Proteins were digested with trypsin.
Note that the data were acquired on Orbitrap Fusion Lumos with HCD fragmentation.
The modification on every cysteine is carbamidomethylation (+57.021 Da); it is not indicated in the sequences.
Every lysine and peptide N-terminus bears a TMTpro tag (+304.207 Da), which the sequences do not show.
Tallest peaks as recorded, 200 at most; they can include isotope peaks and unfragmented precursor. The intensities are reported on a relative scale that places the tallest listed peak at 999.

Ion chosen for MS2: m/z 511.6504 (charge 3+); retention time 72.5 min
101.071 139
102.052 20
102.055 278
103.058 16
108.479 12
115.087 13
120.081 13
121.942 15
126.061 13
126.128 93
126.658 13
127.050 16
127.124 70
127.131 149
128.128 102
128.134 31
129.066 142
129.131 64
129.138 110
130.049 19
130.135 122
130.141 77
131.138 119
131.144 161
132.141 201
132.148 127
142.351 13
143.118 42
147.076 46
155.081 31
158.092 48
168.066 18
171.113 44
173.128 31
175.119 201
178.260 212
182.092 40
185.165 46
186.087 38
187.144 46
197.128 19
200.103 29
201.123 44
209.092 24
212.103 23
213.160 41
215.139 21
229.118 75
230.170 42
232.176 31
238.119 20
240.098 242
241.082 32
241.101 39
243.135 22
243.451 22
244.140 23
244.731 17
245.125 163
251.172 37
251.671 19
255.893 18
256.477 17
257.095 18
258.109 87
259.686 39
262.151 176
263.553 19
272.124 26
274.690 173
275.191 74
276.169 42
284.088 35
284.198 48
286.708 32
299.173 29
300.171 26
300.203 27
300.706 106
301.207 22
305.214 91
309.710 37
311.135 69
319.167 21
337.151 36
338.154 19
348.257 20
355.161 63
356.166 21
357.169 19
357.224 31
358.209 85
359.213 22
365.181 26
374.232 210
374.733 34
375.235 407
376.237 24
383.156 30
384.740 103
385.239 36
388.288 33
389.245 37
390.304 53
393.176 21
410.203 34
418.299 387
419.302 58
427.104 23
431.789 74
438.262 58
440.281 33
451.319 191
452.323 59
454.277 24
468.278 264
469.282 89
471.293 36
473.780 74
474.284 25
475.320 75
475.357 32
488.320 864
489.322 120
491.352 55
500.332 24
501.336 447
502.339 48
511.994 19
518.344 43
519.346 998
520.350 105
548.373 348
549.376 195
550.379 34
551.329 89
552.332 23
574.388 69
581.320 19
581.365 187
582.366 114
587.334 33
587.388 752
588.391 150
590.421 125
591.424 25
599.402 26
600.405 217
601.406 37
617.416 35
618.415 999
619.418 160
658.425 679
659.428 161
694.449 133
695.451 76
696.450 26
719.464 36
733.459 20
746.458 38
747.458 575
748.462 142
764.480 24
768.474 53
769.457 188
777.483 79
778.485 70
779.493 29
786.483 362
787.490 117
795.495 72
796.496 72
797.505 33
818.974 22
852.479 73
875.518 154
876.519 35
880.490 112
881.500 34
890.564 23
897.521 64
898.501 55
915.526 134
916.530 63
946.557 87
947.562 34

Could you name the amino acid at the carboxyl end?
Arginine, written R.

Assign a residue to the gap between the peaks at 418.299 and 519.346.
gap=101.047; residue=threonine (T); residue mass=101.048

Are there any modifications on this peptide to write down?
None.

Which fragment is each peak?
175.12 y(1) +R, 262.15 y(2) +S, 375.24 y(3) +L, 488.32 y(4) +L, 587.39 y(5) +V, 658.43 y(6) +A, 786.48 y(7) +Q, 915.53 y(8) +E, 418.30 b(1) +L, 519.35 b(2) +T, 618.42 b(3) +V, 747.46 b(4) +E, 875.52 b(5) +Q, 946.56 b(6) +A, 158.09 y(1)-NH3, 244.14 y(2)-H2O, 245.13 y(2)-NH3, 357.22 y(3)-H2O, 358.21 y(3)-NH3, 471.29 y(4)-NH3, 768.47 y(7)-H2O, 769.46 y(7)-NH3, 384.74 y(7)-H2O 2+, 897.52 y(8)-H2O, 898.50 y(8)-NH3, 501.34 b(2)-H2O, 600.41 b(3)-H2O, 390.30 a(1), 491.35 a(2), 590.42 a(3), 719.46 a(4), 143.12 internal-AV-CO, 171.11 internal-AV, 173.13 internal-TV-CO, 185.17 internal-VL-CO, 200.10 internal-QA, 201.12 internal-TV, 213.16 internal-VL, 229.12 internal-VE, 240.10 internal-EQ-H2O, 258.11 internal-EQ, 284.20 internal-AVL, 299.17 internal-QAV, 101.07 immonium Q, 102.06 immonium E, 305.21 whole tag, 126.13 reporter, 127.12 reporter, 127.13 reporter, 128.13 reporter, 128.13 reporter, 129.13 reporter, 129.14 reporter, 130.14 reporter, 130.14 reporter, 131.14 reporter, 131.14 reporter, 132.14 reporter, 132.15 reporter, 103.06 immonium E M+1, 241.10 internal-EQ-H2O M+1, 359.21 y(3)-NH3 M+1, 376.24 y(3) M+1, 385.24 y(7)-H2O 2+ M+1, 419.30 b(1) M+1, 489.32 y(4) M+1, 502.34 b(2)-H2O M+1, 520.35 b(2) M+1, 588.39 y(5) M+1, 591.42 a(3) M+1, 601.41 b(3)-H2O M+1, 619.42 b(3) M+1, 659.43 y(6) M+1, 748.46 b(4) M+1, 787.49 y(7) M+1, 876.52 b(5) M+1, 916.53 y(8) M+1, 947.56 b(6) M+1

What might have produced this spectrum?
LTVEQAVLLSR 0.99

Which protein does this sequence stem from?
ATP synthase mitochondrial F1 complex assembly factor 2 (Atpaf2, Q91YY4), residues 228 to 238.

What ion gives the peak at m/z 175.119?
The ion y(1) accounts for m/z 175.119: the last residue (R), charge 1+.